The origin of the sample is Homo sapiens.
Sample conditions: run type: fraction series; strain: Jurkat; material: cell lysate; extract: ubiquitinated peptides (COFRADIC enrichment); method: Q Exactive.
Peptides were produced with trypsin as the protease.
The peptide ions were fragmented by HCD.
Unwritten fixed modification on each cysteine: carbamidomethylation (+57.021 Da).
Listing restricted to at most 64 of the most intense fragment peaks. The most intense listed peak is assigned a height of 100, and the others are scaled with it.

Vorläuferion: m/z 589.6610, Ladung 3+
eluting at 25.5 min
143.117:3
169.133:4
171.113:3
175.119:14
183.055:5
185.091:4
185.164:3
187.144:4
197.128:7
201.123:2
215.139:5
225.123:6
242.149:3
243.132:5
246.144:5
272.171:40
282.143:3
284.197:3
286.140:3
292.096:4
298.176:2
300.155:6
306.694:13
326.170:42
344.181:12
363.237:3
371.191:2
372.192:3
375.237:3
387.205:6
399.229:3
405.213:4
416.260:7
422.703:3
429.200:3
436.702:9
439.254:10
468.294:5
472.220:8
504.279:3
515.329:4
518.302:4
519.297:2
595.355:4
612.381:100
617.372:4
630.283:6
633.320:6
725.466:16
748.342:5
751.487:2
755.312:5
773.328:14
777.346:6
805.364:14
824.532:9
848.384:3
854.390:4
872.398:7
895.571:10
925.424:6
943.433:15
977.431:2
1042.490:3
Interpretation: [Carbamyl]-KEQTADGVAVIPVLQR
Estimated probability: 99%
Molecular formula: C76H131N23O25 | Calculated mass: 1765.9686 Da | Share of listed intensity explained: 46% | Bonds covered: 7 of 15
Labelled peaks:
143.117:3 internal VA-CO
169.133:4 internal PV-CO
171.113:3 internal VA
175.119:14 y1
183.055:5 ?
185.091:4 ?
185.164:3 ?
187.144:4 ?
197.128:7 internal PV
201.123:2 ?
215.139:5 ?
225.123:6 ?
242.149:3 internal LQ
243.132:5 ?
246.144:5 ?
272.171:40 ?
282.143:3 ?
284.197:3 internal AVI
286.140:3 ?
292.096:4 ?
298.176:2 ?
300.155:6 ?
306.694:13 y5²⁺
326.170:42 ?
344.181:12 ?
363.237:3 y6²⁺
371.191:2 ?
372.192:3 ?
375.237:3 ?
387.205:6 ?
399.229:3 y3-NH3
405.213:4 ?
416.260:7 y3
422.703:3 ?
429.200:3 ?
436.702:9 b8²⁺
439.254:10 ?
468.294:5 ?
472.220:8 b9²⁺
504.279:3 ?
515.329:4 y4
518.302:4 ?
519.297:2 ?
595.355:4 y5-NH3
612.381:100 y5
617.372:4 ?
630.283:6 ?
633.320:6 ?
725.466:16 y6
748.342:5 ?
751.487:2 ?
755.312:5 ?
773.328:14 ?
777.346:6 ?
805.364:14 ?
824.532:9 y7
848.384:3 ?
854.390:4 b8-H2O
872.398:7 b8
895.571:10 y8
925.424:6 b9-H2O
943.433:15 ?
977.431:2 ?
1042.490:3 ?